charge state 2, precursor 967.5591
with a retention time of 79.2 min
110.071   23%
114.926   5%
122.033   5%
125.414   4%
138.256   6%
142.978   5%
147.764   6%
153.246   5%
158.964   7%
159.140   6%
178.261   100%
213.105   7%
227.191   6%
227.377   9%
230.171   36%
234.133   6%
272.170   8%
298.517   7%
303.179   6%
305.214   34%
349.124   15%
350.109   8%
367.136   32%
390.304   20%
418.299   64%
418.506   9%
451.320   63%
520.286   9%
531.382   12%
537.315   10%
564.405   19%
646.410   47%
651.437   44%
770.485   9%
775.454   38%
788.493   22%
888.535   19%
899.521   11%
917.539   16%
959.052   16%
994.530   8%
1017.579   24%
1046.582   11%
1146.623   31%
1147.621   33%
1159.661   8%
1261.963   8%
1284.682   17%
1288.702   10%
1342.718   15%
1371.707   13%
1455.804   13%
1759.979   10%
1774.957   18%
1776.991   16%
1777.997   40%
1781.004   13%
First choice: [+304.2071]-ILDEIEEHSIK[+304.2071]
Confidence: 99%
Next best: -
Modified residues: a TMTpro tag on the N-terminus and a TMTpro tag on K11; Formula: C74[13C]14H146N16[15N]4O27; Backbone bonds with an ion: 10 of 10; Protein match: Septin-2 (Septin2, P42208); Location: 199-209; Protein's organism: Mus musculus; Precursor neutral mass: 1933.104 Da
Ion assignments: 418.299 = b1, 451.320 = y1, 646.410 = b3, 651.437 = y3, 775.454 = b4, 305.214 = tag ion, 1147.621 = b7 13C, 1146.623 = b7, 1017.579 = b6, 110.071 = H immonium, 788.493 = y4, 390.304 = a1, 888.535 = b5, 564.405 = y2, 917.539 = y5, 959.052 = precursor-NH3++, 531.382 = b2, 1046.582 = y6, 899.521 = y5-H2O, 1288.702 = y8, 770.485 = y4-H2O, 1159.661 = y7

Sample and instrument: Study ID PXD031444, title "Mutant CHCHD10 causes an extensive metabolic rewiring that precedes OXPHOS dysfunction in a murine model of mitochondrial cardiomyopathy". The sample was prepared from Mus musculus. Conditions of this sample: material: heart. Digested with trypsin. The fragmentation method was HCD, and the measurements were made on Orbitrap Fusion Lumos.